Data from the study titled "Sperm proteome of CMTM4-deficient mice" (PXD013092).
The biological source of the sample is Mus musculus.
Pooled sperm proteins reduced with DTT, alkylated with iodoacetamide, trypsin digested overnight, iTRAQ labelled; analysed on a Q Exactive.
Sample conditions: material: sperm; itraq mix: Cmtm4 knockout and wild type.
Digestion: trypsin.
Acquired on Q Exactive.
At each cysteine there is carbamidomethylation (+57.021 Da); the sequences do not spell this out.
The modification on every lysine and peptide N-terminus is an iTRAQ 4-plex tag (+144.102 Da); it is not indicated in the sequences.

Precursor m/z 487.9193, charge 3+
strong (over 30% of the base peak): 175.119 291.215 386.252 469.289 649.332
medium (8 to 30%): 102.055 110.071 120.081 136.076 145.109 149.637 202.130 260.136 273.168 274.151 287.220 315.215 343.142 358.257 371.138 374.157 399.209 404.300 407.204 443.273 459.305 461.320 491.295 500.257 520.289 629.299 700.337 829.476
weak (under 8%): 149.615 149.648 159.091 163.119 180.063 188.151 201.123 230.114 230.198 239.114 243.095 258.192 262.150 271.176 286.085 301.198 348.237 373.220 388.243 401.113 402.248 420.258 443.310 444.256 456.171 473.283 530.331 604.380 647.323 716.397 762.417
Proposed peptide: DFLELAETHSR - very strong
Modified residues: only the fixed ones; Formula: C61[13C]3H100N17[15N]O21; Calculated mass: 1460.7381 Da; Precursor mass error: -1.4 ppm; Explained intensity: 31%; Protein match: Oxysterol-binding protein 2 (Osbp2, Q5QNQ6); Position in protein: 371-381; Organism: Mus musculus; Measured neutral mass: 1460.736 Da
What each peak is: 175.119 -> y1 | 262.150 -> y2 | 399.209 -> y3 | 500.257 -> y4 | 629.299 -> y5 | 700.337 -> y6 | 260.136 -> b1 | 407.204 -> b2 | 520.289 -> b3 | 649.332 -> b4 | 762.417 -> b5 | 102.055 -> imm(E) | 110.071 -> imm(H) | 120.081 -> imm(F) | 145.109 -> cleaved tag